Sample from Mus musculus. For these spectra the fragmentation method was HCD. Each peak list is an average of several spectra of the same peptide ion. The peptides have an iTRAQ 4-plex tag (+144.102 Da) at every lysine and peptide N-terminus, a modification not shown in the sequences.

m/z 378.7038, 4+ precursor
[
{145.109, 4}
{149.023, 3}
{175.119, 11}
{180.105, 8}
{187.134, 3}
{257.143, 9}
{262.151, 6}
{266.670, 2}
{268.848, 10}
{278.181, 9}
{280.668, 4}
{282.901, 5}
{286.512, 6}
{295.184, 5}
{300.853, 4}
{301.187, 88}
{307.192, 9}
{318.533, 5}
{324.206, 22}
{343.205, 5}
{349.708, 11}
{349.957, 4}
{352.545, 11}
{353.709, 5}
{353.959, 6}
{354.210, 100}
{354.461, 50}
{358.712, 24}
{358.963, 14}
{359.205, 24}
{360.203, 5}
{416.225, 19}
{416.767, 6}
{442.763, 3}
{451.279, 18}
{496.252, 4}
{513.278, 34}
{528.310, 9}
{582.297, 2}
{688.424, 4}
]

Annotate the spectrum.
175.119 [y1 +R], 262.151 [y2 +S], 359.205 [y3 +P], 180.105 [y3++], 416.225 [y4 +G], 513.278 [y5 +P], 257.143 [y5++], 280.668 [b4++], 416.767 [b5++ +K], 278.181 [b5+++], 496.252 [y5-NH3], 582.297 [y6-H3PO4], 451.279 [b6-H3PO4++], 528.310 [b8-H3PO4++], 354.210 [prec-H3PO4++++], 145.109 [tag ion], 354.461 [prec-H3PO4++++ iso1], 360.203 [y3 iso1]

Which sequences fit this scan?
RGTTKS(+79.97)PGPSR
Chance of being right: 0.98

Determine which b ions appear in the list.
b4 and b5.